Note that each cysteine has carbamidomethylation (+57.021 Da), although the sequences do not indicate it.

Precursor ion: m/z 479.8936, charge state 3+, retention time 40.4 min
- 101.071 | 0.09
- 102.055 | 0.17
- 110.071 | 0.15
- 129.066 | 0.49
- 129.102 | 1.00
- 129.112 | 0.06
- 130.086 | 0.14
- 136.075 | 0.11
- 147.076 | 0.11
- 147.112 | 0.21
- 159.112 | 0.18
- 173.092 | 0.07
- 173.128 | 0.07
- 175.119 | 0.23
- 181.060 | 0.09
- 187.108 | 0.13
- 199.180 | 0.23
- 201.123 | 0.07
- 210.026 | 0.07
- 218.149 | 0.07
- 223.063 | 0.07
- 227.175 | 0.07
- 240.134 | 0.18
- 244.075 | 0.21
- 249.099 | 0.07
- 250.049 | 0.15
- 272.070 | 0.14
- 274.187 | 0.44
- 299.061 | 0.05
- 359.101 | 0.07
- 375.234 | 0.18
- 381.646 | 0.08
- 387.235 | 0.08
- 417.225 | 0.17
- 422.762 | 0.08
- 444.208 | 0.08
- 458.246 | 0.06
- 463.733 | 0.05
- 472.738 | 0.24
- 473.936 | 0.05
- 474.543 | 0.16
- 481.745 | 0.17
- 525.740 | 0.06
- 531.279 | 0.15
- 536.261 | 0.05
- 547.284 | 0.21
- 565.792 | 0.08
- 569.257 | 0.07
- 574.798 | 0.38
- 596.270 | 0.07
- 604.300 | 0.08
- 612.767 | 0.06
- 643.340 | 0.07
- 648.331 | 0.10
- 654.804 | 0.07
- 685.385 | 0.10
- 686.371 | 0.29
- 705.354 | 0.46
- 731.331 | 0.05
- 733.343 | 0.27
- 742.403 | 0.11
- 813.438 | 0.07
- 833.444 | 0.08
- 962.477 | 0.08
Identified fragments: 175.119 y1 +R, 375.234 y3 +SL, 547.284 y5 +GD, 648.331 y6 +T, 705.354 y7 +G, 833.444 y8 +K, 417.225 y8++, 962.477 y9 +E, 481.745 y9++, 531.279 y10++ +V, 574.798 y11++ +S, 654.804 y12++ +C, 472.738 y9-H2O++, 565.792 y11-H2O++, 272.070 b2-H2O, 359.101 b3-H2O, 102.055 a1, 129.112 Imm-R
Leading candidate: ECSVEKGTGDSLR, probability 99%
Modifications: only the fixed ones; Formula: C56H96N18O24S; Monoisotopic mass: 1436.6566 Da; Share of listed intensity explained: 32%; Source protein: Serine/arginine-rich splicing factor 11 (SRSF11, Q05519); Organism: Homo sapiens; Neutral mass: 1436.659 Da; Residues whose order the peaks leave open: G9-D10, S11-L12

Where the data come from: Organisms in this study: Homo sapiens and Mus musculus. Enzymatic digestion was performed using trypsin. Recorded on Q Exactive.